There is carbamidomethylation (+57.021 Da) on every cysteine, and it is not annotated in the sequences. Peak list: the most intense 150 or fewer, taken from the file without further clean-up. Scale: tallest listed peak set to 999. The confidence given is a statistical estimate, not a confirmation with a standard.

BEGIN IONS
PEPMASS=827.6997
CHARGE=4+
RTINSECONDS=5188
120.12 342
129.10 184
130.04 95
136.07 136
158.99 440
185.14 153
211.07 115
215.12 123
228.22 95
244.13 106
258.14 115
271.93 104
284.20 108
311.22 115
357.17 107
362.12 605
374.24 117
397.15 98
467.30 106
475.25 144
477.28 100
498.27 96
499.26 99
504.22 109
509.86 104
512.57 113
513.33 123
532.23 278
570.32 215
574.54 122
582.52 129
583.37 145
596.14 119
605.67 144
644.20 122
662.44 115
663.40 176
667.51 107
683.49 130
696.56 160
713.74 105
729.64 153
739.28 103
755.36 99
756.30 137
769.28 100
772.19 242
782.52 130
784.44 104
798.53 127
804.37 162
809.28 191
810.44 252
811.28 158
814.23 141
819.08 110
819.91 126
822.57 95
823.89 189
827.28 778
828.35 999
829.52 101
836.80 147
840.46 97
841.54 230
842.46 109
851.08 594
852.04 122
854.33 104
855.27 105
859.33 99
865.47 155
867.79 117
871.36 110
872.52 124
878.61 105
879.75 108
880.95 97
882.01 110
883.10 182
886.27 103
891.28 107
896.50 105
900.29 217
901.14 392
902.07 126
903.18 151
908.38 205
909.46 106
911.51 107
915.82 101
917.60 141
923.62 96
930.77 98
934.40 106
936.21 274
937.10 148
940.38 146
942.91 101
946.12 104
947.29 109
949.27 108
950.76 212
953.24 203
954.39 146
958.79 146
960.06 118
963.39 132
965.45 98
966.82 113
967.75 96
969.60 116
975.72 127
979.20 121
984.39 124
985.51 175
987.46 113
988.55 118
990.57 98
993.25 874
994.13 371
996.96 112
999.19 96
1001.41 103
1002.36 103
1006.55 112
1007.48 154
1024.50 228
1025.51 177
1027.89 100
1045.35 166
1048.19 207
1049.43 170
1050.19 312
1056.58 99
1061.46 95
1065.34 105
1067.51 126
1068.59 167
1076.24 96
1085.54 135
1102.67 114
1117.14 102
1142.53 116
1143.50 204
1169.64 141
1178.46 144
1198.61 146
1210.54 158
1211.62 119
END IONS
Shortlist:
* GATDNKGPVLAWINAVSAFRALEQDLPVNIK 99%
Elemental formula: C149H239N41O44 | Calculated monoisotopic mass: 3306.7725 Da | Mass error: -0.8 ppm | Share of listed intensity explained: 18% | Cleavages seen: 11 of 30 | Neutral mass: 3306.770 Da
Interpreted peaks: y18^2+ = 993.25; y15^2+ = 851.08; W immonium = 158.99; F immonium = 120.12; y17^2+ = 936.21; b11 = 1024.50; y5 = 570.32; b2 or y1-H2O = 129.10; b11 isotope = 1025.51; b16^2+ = 804.37; b12 = 1210.54; y6 = 683.49; y7 = 798.53; b7 = 644.20; b12 isotope = 1211.62; y3 = 374.24; b9 = 840.46

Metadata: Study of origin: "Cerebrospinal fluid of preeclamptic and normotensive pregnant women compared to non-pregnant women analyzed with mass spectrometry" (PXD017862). This one is from Homo sapiens. Sample details: material: cerebrospinal fluid; clinical group: non-pregnant. Digestion was done with trypsin. Tandem mass spectra were obtained on Orbitrap Fusion Lumos by means of HCD fragmentation. The fragment scans are low resolution (about ±0.5 m/z).